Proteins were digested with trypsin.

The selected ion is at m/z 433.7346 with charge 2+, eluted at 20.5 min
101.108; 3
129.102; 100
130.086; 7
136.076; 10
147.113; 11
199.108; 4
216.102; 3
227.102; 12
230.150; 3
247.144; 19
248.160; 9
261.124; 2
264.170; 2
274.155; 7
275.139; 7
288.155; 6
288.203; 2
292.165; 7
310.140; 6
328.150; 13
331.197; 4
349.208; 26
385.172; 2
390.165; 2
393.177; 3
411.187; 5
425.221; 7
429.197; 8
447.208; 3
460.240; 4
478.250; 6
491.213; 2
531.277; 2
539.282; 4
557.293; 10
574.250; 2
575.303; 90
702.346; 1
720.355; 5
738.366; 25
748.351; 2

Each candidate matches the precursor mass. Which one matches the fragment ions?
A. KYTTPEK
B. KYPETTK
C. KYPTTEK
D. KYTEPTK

(B)

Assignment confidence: 99%
Labelled peaks: y1 at 147.113, y2 at 248.160, y3 at 349.208, y4 at 478.250, y5 at 575.303, y5++ at 288.155, y6 at 738.366, b2 at 292.165, b6 at 720.355, y1-H2O at 129.102, y1-NH3 at 130.086, y2-H2O at 230.150, y3-H2O at 331.197, y4-H2O at 460.240, y5-H2O at 557.293, b2-H2O at 274.155, b2-NH3 at 275.139, b6-H2O at 702.346, a1 at 101.108, a2 at 264.170, prec-NH3++ at 425.221, int PE-CO at 199.108, int PE at 227.102, int YP at 261.124, int PET-H2O at 310.140, int PET at 328.150, int YPE at 390.165, int PETT at 429.197, int YPET at 491.213, imm(Y) at 136.076